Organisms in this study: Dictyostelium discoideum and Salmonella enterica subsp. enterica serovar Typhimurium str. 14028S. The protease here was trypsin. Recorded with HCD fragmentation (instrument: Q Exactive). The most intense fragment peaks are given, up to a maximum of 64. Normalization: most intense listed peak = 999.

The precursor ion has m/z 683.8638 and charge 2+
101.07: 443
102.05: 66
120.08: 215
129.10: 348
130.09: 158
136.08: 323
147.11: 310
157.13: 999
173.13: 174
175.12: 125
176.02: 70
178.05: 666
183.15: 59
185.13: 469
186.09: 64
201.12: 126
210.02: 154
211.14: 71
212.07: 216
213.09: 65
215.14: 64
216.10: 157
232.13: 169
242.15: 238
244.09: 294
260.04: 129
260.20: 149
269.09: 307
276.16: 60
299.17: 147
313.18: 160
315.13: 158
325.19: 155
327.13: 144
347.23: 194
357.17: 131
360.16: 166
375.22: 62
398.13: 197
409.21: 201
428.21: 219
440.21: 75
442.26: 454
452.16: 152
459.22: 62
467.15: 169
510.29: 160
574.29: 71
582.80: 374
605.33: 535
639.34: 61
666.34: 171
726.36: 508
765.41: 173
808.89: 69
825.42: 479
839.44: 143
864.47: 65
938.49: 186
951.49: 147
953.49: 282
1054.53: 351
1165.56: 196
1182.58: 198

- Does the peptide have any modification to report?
  None.

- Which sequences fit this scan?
  AIQTNLSEYSIK
Probability correct: 0.99

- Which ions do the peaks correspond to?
  Imm-Q = 101.07, Imm-E = 102.05, y1-H2O = 129.10, y1-NH3 = 130.09, Imm-Y = 136.08, y1 = 147.11, a2 = 157.13, b2 = 185.13, y2 = 260.20, b3 = 313.18, y3 = 347.23, y4 = 510.29, y10-H2O++ = 582.80, y5 = 639.34, y6 = 726.36, y7 = 839.44, y8 = 953.49, y9 = 1054.53, y10-NH3 = 1165.56, y10 = 1182.58

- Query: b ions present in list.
  b2 and b3.

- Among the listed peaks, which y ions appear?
  y1, y2, y3, y4, y5, y6, y7, y8, y9 and y10.

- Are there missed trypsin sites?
  None were missed.